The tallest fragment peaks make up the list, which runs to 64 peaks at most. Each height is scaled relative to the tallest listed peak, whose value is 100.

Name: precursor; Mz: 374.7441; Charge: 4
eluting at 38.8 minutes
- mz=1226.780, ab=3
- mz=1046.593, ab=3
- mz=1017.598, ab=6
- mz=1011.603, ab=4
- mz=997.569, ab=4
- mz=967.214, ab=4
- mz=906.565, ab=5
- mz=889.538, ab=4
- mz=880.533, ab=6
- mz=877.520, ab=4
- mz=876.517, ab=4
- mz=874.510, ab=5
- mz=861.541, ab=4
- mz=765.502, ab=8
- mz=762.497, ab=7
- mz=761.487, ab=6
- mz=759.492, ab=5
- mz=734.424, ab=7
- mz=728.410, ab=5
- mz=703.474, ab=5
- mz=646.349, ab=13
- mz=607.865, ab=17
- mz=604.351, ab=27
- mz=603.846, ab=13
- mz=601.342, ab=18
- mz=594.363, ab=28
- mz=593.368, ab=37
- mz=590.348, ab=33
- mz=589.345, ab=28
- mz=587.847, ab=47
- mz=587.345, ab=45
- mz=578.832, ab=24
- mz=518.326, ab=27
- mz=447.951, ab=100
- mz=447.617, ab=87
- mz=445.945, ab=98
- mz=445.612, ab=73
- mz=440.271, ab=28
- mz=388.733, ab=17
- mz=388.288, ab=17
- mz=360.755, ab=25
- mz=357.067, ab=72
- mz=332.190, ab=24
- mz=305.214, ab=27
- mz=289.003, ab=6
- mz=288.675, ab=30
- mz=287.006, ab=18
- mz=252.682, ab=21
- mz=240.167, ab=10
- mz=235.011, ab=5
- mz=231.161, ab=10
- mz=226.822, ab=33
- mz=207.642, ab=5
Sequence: [TMTpro]-RDSILK[TMTpro]R - 90%
Modified residues: a TMTpro tag on the N-terminus and a TMTpro tag on K6
Monoisotopic mass: 1494.9491 Da
Mass error: -1.2 ppm
Share of listed intensity explained: 16%
Bond coverage: 5 of 6
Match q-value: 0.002
Neutral mass: 1494.947 Da
Order not shown by the fragments: K6-R7
Fragment assignments:
- mz=1226.780, ab=3, id=?
- mz=1046.593, ab=3, id=?
- mz=1017.598, ab=6, id=?
- mz=1011.603, ab=4, id=?
- mz=997.569, ab=4, id=?
- mz=967.214, ab=4, id=?
- mz=906.565, ab=5, id=?
- mz=889.538, ab=4, id=b5
- mz=880.533, ab=6, id=?
- mz=877.520, ab=4, id=?
- mz=876.517, ab=4, id=?
- mz=874.510, ab=5, id=?
- mz=861.541, ab=4, id=a5
- mz=765.502, ab=8, id=?
- mz=762.497, ab=7, id=?
- mz=761.487, ab=6, id=?
- mz=759.492, ab=5, id=?
- mz=734.424, ab=7, id=?
- mz=728.410, ab=5, id=?
- mz=703.474, ab=5, id=y3-NH3
- mz=646.349, ab=13, id=b3-NH3
- mz=607.865, ab=17, id=?
- mz=604.351, ab=27, id=?
- mz=603.846, ab=13, id=?
- mz=601.342, ab=18, id=?
- mz=594.363, ab=28, id=?
- mz=593.368, ab=37, id=?
- mz=590.348, ab=33, id=?
- mz=589.345, ab=28, id=?
- mz=587.847, ab=47, id=?
- mz=587.345, ab=45, id=?
- mz=578.832, ab=24, id=?
- mz=518.326, ab=27, id=y6(2+)
- mz=447.951, ab=100, id=?
- mz=447.617, ab=87, id=?
- mz=445.945, ab=98, id=?
- mz=445.612, ab=73, id=?
- mz=440.271, ab=28, id=?
- mz=388.733, ab=17, id=b4(2+)
- mz=388.288, ab=17, id=?
- mz=360.755, ab=25, id=y3(2+)
- mz=357.067, ab=72, id=?
- mz=332.190, ab=24, id=b3(2+)
- mz=305.214, ab=27, id=tag ion
- mz=289.003, ab=6, id=?
- mz=288.675, ab=30, id=b2(2+)
- mz=287.006, ab=18, id=?
- mz=252.682, ab=21, id=?
- mz=240.167, ab=10, id=?
- mz=235.011, ab=5, id=?
- mz=231.161, ab=10, id=b1(2+)
- mz=226.822, ab=33, id=?
- mz=207.642, ab=5, id=?

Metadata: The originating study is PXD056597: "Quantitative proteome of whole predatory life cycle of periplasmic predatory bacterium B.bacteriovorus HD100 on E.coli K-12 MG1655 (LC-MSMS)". organism=Bdellovibrio bacteriovorus HD100. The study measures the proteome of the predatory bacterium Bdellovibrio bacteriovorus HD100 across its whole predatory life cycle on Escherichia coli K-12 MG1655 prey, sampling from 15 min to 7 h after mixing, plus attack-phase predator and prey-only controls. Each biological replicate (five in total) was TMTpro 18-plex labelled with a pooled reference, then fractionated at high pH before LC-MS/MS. Conditions of this sample: strain: HD100 and K-12 MG1655; material: cell pellet; genotype: wild type; medium: Ca/HEPES buffer. Enzyme used for proteolysis: trypsin. Instrument of acquisition: Orbitrap Fusion Lumos.